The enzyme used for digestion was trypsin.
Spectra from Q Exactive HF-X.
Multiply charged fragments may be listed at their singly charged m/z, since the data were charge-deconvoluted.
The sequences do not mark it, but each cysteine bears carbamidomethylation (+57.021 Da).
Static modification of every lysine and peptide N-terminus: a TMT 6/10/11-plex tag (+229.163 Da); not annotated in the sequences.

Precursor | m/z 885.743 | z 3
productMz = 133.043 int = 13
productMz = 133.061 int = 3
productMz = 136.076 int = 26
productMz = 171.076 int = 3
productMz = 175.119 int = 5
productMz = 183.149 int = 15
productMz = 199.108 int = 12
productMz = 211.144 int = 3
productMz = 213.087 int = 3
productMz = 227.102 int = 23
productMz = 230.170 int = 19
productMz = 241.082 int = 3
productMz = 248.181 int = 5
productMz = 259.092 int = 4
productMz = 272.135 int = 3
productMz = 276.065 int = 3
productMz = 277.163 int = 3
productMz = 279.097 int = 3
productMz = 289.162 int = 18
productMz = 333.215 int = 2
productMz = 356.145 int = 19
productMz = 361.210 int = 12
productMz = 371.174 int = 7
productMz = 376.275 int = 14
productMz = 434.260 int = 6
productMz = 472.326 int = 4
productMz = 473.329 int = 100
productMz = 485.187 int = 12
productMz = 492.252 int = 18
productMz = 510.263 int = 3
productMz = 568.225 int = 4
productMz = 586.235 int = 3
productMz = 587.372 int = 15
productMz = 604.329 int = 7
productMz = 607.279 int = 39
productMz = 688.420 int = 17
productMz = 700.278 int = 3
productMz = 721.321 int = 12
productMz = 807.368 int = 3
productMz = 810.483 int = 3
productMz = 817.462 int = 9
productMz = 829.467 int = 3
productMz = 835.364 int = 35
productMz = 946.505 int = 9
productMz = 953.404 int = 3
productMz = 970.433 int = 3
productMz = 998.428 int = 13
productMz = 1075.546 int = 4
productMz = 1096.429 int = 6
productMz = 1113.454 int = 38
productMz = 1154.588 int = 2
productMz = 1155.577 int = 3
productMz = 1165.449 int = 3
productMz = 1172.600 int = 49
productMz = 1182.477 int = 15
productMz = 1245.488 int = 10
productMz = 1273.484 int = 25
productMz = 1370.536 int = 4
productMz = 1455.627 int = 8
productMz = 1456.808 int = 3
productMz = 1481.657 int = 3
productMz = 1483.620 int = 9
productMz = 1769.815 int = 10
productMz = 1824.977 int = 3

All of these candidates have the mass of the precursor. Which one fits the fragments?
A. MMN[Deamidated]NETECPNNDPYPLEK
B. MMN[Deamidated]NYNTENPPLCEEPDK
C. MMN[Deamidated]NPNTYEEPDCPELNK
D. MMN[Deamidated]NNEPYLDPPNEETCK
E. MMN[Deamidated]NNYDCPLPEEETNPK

Final answer: E, MMN[Deamidated]NNYDCPLPEEETNPK.

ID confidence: 98%
Assignments: y2 at 473.329; y8 at 1172.600; b3 at 607.279; b7 at 1113.454; b5 at 835.364; imm. Y at 136.076; b8 at 1273.484; internal-PE at 227.102; cleaved tag at 230.170; internal-PEE at 356.145; b2 at 492.252; y4 at 688.420; internal-PL-CO at 183.149; y3 at 587.372; y1 at 376.275; imm. C(cam) at 133.043; b6 at 998.428; b4 at 721.321; internal-PEEE at 485.187; internal-PE-CO at 199.108; b1 at 361.210; a8 at 1245.488; y6 at 946.505; b10 at 1483.620; y5 at 817.462; a10 at 1455.627; internal-CPL at 371.174; b7-NH3 at 1096.429; y7 at 1075.546; internal-EE at 259.092; b9 at 1370.536; a6 at 970.433; y8-NH3 at 1155.577; internal-EE-H2O at 241.082; internal-YD at 279.097; internal-PL at 211.144; internal-PEEETN at 700.278; internal-DC at 276.065; internal-PEEET at 586.235; a5 at 807.368; y8-H2O at 1154.588; a1 at 333.215